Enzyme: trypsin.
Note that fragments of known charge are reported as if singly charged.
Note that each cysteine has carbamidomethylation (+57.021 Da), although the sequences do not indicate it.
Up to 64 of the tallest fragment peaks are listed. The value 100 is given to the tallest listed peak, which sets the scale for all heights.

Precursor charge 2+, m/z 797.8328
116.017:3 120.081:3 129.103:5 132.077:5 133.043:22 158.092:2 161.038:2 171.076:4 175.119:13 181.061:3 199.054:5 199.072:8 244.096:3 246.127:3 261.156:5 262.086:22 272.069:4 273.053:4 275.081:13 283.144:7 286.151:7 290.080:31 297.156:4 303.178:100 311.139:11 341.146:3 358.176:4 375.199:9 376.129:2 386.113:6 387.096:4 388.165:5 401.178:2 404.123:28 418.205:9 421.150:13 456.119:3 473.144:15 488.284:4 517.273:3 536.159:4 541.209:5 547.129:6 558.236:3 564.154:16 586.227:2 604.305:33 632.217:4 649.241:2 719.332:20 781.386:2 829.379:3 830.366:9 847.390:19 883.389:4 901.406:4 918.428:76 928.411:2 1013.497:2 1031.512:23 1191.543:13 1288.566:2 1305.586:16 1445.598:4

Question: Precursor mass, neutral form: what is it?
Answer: A neutral mass of 1593.651 Da follows from (m/z − 1.00728) × 2.

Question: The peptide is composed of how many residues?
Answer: The peptide is 13 residues long.

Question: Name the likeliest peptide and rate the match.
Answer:
1. CENCIAQDSVDQR - confident, 99%

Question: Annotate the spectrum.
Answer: 133.043: a1; 158.092: y1-NH3; 175.119: y1; 262.086: a2; 272.069: b2-H2O; 275.081: int(NC); 286.151: y2-NH3; 290.080: b2; 303.178: y2; 376.129: a3; 386.113: b3-H2O; 387.096: b3-NH3; 388.165: int(NCI); 401.178: y3-NH3; 404.123: b3; 418.205: y3; 517.273: y4; 536.159: a4; 547.129: b4-NH3; 564.154: b4; 604.305: y5; 719.332: y6; 829.379: y7-H2O; 830.366: y7-NH3; 847.390: y7; 901.406: y8-NH3; 918.428: y8; 1013.497: y9-H2O; 1031.512: y9; 1191.543: y10; 1288.566: y11-NH3; 1305.586: y11

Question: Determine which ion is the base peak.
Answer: Peak m/z 303.178 -> y2: the last 2 residues (QR), charge 1+.